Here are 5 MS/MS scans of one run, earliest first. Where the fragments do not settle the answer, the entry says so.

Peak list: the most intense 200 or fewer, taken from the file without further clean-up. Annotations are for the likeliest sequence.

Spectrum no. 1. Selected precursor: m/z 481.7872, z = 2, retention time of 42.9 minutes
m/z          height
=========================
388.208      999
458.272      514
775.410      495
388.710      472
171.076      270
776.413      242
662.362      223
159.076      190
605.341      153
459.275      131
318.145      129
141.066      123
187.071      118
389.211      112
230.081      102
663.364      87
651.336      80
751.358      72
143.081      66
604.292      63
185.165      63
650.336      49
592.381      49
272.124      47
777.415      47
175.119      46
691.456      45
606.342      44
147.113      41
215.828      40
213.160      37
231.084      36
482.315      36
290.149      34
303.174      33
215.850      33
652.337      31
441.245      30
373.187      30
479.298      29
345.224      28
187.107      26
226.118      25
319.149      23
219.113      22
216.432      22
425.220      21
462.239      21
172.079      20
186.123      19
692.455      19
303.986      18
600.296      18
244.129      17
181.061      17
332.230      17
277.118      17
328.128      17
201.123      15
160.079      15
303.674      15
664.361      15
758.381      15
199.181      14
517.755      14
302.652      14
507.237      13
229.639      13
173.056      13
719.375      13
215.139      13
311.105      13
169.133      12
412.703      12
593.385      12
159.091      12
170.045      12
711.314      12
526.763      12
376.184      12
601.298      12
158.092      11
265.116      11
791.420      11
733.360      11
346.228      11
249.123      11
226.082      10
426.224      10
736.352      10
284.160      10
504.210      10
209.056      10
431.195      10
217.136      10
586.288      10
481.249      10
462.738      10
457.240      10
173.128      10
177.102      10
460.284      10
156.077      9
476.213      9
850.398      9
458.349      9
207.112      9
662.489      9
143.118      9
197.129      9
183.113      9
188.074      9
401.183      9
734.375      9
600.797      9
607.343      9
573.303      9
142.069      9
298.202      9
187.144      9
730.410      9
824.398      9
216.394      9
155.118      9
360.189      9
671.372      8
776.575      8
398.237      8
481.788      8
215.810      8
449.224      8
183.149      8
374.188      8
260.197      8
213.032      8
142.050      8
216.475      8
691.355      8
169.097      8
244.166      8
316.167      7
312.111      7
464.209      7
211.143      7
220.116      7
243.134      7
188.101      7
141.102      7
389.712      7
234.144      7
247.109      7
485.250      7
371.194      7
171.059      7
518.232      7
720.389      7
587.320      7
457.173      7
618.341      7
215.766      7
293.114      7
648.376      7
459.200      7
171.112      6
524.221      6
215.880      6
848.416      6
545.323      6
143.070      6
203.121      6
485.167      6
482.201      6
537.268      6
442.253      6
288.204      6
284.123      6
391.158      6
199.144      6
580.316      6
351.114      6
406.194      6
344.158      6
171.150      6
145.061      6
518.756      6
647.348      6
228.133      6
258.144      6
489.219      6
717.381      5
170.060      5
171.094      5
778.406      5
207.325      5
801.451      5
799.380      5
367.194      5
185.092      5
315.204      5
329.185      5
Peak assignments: none made
Ranked matches: no reliable match
Neutral mass: 961.560 Da

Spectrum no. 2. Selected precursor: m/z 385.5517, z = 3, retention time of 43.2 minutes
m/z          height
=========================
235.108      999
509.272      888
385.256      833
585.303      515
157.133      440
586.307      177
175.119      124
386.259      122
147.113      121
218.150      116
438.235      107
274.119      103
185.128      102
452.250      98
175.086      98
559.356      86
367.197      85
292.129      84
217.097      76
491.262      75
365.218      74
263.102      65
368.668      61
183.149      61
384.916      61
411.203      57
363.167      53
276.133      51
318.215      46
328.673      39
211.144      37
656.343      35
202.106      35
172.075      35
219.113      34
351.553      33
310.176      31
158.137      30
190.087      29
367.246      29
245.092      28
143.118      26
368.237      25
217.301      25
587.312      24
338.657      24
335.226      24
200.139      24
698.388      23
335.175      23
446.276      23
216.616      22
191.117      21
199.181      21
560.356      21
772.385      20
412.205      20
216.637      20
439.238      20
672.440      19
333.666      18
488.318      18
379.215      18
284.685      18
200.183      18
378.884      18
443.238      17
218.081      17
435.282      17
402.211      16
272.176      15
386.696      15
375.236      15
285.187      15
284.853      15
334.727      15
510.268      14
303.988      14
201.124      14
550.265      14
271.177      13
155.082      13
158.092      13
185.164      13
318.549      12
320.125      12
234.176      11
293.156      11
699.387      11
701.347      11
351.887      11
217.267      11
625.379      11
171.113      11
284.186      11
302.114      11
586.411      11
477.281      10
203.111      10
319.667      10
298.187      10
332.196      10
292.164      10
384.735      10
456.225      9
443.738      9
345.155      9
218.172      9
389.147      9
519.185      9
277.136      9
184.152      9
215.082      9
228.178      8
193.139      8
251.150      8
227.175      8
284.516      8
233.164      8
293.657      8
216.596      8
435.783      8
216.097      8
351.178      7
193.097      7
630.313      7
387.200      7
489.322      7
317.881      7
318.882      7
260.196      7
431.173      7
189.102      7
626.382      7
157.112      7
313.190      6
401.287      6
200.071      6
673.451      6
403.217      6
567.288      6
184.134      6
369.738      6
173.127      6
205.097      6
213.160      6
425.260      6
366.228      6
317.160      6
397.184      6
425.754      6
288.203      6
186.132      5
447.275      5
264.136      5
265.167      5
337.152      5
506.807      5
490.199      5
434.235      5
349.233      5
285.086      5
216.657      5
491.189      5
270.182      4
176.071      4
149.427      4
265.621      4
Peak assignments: 175.12 -> y1, 630.31 -> y5, 701.35 -> y6, 351.18 -> y6^2, 772.39 -> y7, 443.24 -> y8^2, 171.11 -> b2, 270.18 -> b3, 158.09 -> y1-17, 143.12 -> a2, 443.74 -> y8^2 isotope
Ranked matches:
1. AVVLAANHFGR - low
Neutral mass: 1153.633 Da
Probably co-isolated: DFGSFAK, charge 2, m/z 386.19; its peaks: 147.11 -> y1, 218.15 -> y2, 263.10 -> b2, 320.13 -> b3, 365.22 -> y3, 452.25 -> y4, 509.27 -> y5, 656.34 -> y6

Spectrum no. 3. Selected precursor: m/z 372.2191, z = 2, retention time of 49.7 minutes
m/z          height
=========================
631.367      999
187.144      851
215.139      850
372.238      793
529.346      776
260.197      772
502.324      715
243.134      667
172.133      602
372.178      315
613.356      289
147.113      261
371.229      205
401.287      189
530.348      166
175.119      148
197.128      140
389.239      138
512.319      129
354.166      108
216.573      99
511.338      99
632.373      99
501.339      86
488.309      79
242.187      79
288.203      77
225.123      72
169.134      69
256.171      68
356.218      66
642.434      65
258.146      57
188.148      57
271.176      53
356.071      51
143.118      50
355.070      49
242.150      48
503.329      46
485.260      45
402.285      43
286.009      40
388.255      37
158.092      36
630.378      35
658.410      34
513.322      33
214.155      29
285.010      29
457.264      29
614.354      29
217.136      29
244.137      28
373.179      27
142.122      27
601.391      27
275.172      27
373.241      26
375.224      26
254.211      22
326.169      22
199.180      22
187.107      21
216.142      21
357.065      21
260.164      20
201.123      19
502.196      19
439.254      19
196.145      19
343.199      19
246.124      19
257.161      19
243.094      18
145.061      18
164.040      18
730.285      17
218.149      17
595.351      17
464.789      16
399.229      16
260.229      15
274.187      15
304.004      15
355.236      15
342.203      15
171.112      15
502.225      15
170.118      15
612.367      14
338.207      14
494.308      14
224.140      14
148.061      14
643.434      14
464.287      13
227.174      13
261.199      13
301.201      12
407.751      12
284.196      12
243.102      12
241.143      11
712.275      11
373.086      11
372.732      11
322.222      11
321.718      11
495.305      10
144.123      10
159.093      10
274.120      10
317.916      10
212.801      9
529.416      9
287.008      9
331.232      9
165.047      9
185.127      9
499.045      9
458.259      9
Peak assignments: none made
Ranked matches: unassigned
Neutral mass: 742.424 Da

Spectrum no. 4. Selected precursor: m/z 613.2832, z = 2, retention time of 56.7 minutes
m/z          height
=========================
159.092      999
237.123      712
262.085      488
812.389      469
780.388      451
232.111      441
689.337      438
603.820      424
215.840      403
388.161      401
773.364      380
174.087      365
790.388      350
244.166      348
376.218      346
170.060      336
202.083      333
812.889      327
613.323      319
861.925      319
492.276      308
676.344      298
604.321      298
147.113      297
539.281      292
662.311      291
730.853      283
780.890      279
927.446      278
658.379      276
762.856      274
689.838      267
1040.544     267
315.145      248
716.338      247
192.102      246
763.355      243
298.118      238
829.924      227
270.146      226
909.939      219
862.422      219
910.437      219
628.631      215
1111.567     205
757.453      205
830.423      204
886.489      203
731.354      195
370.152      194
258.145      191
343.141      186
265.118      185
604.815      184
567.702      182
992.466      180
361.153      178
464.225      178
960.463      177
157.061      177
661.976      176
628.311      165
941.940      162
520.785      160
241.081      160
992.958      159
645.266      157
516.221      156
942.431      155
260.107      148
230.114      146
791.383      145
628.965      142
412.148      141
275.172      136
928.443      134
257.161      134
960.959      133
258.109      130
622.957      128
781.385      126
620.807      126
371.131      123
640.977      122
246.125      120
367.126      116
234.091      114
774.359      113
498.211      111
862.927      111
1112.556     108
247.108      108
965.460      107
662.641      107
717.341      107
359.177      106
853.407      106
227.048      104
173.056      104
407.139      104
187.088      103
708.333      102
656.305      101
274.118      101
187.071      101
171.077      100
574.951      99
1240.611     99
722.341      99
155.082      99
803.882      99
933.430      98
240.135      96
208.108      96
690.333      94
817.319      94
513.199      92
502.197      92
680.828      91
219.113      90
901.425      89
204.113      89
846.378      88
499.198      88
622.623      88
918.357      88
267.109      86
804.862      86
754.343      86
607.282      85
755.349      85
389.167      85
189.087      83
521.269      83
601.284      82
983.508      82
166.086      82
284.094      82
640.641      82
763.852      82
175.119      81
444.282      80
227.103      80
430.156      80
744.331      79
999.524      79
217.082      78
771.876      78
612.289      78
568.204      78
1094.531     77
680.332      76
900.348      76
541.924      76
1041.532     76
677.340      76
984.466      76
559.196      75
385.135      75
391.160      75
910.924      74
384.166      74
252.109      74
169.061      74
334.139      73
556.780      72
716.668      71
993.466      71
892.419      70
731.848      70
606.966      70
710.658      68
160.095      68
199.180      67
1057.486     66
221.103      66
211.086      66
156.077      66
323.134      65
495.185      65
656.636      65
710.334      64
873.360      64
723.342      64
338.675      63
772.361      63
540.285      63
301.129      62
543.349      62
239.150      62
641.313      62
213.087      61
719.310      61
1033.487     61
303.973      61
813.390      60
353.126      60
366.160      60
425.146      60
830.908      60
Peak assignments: none made
Ranked matches: no confident match
Neutral mass: 1224.552 Da

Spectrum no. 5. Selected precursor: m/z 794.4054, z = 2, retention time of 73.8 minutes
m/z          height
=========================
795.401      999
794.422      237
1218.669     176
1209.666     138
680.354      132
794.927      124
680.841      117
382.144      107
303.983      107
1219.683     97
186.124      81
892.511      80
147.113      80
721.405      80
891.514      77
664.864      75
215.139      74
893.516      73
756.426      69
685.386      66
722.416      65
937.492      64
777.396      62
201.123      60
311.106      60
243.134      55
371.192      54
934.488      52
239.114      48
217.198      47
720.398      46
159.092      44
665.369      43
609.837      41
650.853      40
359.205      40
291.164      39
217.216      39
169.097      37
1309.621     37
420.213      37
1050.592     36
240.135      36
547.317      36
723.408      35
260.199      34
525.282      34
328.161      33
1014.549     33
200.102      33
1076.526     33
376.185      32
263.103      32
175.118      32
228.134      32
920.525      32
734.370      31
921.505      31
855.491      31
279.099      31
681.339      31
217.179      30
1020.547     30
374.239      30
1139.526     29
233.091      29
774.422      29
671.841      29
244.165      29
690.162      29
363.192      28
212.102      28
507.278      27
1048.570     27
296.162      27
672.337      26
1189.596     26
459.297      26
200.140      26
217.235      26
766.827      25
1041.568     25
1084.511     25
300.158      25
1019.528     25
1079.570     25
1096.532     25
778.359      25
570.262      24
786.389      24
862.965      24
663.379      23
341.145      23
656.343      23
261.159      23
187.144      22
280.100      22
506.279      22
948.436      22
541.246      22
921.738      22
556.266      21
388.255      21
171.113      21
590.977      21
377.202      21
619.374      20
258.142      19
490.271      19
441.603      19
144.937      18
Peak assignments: none made
Ranked matches: unknown
Neutral mass: 1586.796 Da

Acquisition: Taxonomy: Bos taurus. Sample details: material: testes parenchyma. Protease for the digest: trypsin. MS2 spectra: HCD, acquired on Q Exactive.